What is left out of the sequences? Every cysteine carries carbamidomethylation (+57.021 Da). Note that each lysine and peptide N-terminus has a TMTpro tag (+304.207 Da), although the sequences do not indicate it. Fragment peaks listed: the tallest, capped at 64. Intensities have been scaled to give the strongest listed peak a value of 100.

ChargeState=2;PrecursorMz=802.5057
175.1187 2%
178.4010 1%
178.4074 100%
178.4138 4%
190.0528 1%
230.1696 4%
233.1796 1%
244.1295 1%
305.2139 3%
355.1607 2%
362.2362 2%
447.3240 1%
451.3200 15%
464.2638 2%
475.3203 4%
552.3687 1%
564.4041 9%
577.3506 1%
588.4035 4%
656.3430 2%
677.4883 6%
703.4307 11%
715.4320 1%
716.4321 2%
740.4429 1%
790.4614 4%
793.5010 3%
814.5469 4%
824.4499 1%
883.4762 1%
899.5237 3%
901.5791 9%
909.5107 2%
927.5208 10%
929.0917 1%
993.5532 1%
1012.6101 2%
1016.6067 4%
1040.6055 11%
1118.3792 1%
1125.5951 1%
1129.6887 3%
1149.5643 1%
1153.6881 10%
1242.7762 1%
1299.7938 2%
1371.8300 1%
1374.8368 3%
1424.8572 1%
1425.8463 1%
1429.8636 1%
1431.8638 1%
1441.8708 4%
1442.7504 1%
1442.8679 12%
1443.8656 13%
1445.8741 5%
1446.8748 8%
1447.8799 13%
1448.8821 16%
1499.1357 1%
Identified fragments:
- intact tag, 305.21
- b1, 362.24
- a2, 447.32
- y1, 451.32
- b6^2+, 464.26
- b2, 475.32
- y2, 564.40
- b8^2+, 577.35
- b3, 588.40
- y3, 677.49
- b4, 703.43
- b5, 790.46
- precursor-18^2+, 793.50
- y4, 814.55
- a6, 899.52
- y5, 901.58
- b6-18, 909.51
- b6, 927.52
- a7, 1012.61
- y6, 1016.61
- b7, 1040.61
- y7, 1129.69
- b8, 1153.69
- y8, 1242.78
Ranked matches:
#1 GLLDSHLIK (confident, 99%)
Mods: only the fixed ones; Monoisotopic mass: 1602.9954 Da; Backbone bonds with an ion: 8 of 8; Source protein: 14-3-3 protein sigma (SFN, P31947); Residues: 101-109; Residues whose order the peaks leave open: none

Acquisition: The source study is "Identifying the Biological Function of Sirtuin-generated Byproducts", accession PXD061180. Taxonomy: Homo sapiens. Sample conditions: strain: HCT116; material: cell lysate; extract: soluble fraction after 48-58 °C heat gradient; multiplexed treatments: water control, O-acetyl-ADP-ribose, ADP-ribose, nicotinamide, NAD, AMP (1 mM each). Cleaved with trypsin. Tandem mass spectra were obtained on Orbitrap Fusion Lumos by means of HCD fragmentation.